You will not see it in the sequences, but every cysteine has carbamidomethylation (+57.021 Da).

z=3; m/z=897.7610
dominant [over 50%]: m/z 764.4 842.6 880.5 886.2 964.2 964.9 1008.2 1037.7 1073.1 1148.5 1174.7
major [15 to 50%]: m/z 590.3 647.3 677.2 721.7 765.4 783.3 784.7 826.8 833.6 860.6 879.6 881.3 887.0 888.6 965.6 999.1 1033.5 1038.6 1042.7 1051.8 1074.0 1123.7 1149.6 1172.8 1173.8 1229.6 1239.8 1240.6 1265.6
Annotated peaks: y5 (590.3) | y6 (677.2) | y7 (764.4) | y21²⁺ (1148.5) | b11 (1174.7) | b14²⁺ (721.7) | b16²⁺ (842.6) | b18²⁺ (964.9) | b20²⁺ (1051.8) | b22²⁺ (1172.8) | b23²⁺ (1229.6) | b19-H2O²⁺ (999.1) | b19²⁺ or y9 (1008.2) | y7 M+1 (765.4)
Putative peptide: NHGSQFLESSSPAVLELMSSNQNSK
Estimated confidence: fairly confident
Elemental formula: C112H179N33O42S; Theoretical neutral mass: 2690.2606 Da; Neutral mass: 2690.261 Da

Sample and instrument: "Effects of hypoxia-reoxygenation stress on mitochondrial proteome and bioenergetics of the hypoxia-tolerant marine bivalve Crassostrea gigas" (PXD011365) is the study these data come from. Species of origin: Magallana gigas. Experimental condition: material: gill mitochondria; extract: phosphoprotein-enriched mitochondrial proteins. Digested with trypsin. MS2 resolution: low (0.5 m/z tolerance).